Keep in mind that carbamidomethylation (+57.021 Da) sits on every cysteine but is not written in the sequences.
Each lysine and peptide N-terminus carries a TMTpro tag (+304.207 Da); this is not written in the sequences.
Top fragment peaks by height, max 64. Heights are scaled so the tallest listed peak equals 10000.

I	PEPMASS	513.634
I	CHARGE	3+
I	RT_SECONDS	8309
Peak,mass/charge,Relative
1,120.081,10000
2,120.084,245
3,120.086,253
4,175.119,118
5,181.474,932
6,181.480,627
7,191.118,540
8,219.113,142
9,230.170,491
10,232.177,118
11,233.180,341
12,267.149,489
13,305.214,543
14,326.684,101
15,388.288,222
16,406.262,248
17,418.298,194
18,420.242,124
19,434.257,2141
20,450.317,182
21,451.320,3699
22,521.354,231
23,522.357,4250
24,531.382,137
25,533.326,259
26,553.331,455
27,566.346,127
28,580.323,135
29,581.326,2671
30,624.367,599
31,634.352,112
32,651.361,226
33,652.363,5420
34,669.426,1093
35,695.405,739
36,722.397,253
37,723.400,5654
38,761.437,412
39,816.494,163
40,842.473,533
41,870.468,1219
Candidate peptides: {"EFAAFFAK": "high, 99%"}
Mods: only the fixed ones
Chemical formula: C63[13C]14H113N11[15N]4O17
Calculated mass: 1537.8790 Da
Share of listed intensity explained: 86%
Bond coverage: 7 of 7
Peaks accounted for: {"y1": 451.320, "y2": 522.357, "y3": 669.426, "y4": 816.494, "b1": 434.257, "b2": 581.326, "b3": 652.363, "b4": 723.400, "b5": 870.468, "b3-18": 634.352, "a1": 406.262, "a3": 624.367, "a4": 695.405, "a5": 842.473, "internal FA-28": 191.118, "internal FA": 219.113, "F immonium": 120.081, "intact tag": 305.214}

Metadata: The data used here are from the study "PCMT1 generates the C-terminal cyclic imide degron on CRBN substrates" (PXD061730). The study's record names Homo sapiens and Mus musculus. The study tests whether the enzyme PCMT1 forms the C-terminal cyclic imide degron recognised by cereblon (CRBN), and how PCMT1 and CRBN regulate substrates such as GLUL and PPA1. The deposited runs are high-pH fractions of one TMT-multiplexed proteome of hippocampus from wild-type and Crbn knockout mice, with 4 mice per genotype. Conditions of this sample: run type: fraction series; material: hippocampus; tmt channels: wild type and Crbn knockout mice (4 each); fraction: 7. Protease: trypsin. The fragmentation method was HCD, and the measurements were made on Orbitrap Eclipse.